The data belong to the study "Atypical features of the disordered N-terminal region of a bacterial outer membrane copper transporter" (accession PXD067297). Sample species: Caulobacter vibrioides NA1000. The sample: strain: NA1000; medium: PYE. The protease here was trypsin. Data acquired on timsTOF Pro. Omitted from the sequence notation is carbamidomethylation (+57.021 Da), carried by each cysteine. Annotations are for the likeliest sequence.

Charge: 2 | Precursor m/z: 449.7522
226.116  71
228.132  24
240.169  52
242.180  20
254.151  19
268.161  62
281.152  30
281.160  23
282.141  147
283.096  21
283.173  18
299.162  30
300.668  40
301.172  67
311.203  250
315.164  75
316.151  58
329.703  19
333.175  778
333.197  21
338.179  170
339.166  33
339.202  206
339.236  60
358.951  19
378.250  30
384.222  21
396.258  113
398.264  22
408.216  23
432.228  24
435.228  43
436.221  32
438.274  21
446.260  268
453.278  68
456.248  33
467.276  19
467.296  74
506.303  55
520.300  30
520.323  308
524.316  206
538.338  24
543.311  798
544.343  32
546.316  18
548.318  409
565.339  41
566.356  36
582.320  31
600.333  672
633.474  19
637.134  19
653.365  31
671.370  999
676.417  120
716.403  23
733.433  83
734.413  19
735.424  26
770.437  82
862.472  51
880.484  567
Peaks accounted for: 333.175 = y_3, 446.260 = y_4, 543.311 = y_5, 600.333 = y_6, 300.668 = y_6++, 671.370 = y_7, 770.437 = y_8, 228.132 = b_2, 315.164 = y_3-H2O, 316.151 = y_3-NH3, 582.320 = y_6-H2O, 653.365 = y_7-H2O, 281.160 = b_3-H2O, 282.141 = b_3-NH3, 338.179 = b_4-H2O, 339.166 = b_4-NH3, 435.228 = b_5-H2O, 436.221 = b_5-NH3, 548.318 = b_6-H2O, 676.417 = b_7-H2O, 339.202 = b_7-NH3++, 733.433 = b_8-H2O, 734.413 = b_8-NH3, 226.116 = int AGP, 339.236 = int PIK, 396.258 = int GPIK
Best hit: QVAGPIKGE [0.99]
PTMs: none | Mass error: -2.4 ppm | Intensity explained: 69% | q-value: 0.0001 | Protein: ATP synthase subunit alpha (atpA, B8H5I2) | Taxon: Caulobacter vibrioides | Observed mass: 897.490 Da | Order taken from the database: K7-E9